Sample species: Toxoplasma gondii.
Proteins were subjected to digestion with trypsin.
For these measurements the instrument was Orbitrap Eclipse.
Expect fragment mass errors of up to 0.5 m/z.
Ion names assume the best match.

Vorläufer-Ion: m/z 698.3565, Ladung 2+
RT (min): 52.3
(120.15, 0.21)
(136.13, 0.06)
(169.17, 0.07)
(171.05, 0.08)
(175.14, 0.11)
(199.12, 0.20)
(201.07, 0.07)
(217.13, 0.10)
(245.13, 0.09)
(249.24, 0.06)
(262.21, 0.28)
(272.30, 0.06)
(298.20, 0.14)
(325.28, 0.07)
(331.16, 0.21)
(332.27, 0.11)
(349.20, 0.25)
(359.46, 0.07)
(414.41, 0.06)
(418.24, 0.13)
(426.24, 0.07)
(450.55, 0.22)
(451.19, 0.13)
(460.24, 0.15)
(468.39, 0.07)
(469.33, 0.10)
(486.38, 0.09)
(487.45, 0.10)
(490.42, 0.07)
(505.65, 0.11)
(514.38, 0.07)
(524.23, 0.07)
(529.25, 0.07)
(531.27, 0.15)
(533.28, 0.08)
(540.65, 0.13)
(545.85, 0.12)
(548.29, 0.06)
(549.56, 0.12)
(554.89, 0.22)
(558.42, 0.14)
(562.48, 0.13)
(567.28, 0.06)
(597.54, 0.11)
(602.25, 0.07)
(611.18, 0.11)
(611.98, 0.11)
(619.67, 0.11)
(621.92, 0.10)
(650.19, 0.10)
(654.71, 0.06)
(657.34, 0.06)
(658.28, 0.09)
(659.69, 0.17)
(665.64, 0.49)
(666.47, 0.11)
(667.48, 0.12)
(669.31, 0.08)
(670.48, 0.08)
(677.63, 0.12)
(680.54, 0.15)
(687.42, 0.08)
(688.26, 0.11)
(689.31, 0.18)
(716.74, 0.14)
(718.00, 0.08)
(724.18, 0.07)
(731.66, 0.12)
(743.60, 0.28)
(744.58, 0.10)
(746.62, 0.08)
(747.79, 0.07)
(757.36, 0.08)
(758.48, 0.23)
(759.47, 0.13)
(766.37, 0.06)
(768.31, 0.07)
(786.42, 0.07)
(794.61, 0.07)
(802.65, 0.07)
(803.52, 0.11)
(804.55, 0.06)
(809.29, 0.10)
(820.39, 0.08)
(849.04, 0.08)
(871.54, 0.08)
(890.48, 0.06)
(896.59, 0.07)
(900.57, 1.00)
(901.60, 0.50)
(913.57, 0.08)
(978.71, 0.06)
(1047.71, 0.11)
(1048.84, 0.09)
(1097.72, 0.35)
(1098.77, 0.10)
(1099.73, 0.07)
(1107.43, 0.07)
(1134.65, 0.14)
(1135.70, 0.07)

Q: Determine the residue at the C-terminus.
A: It is arginine (R).

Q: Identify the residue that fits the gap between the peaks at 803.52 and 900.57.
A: Taking the difference yields 97.05, in agreement with proline (P), residue mass 97.05.

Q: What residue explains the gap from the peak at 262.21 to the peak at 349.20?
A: Here the gap is 86.99, a match for serine (S) with its residue mass of 87.03.

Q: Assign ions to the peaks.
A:
175.14	y(1) +R
487.45	y(5)
558.42	y(6) +A
803.52	y(9) +SSA
900.57	y(10) +P
1047.71	y(11) +F
1134.65	y(12) +S
262.21	b(2) +FN
349.20	b(3) +S
469.33	y(5)-H2O
786.42	y(9)-NH3
245.13	b(2)-NH3
331.16	b(3)-H2O
820.39	b(8)-H2O
468.39	a(4)
689.31	precursor-H2O++
804.55	y(9) iso1
901.60	y(10) iso1
1048.84	y(11) iso1
1135.70	y(12) iso1

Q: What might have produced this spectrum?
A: FNSFPSSAAAAVAR (very high, 99%)

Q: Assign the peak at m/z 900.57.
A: mz=900.57; ion=y(10); description=the last 10 residues (PSSAAAAVAR), charge 1+

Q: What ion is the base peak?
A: The peak at m/z 900.57 belongs to y(10), i.e. the last 10 residues (PSSAAAAVAR), charge 1+.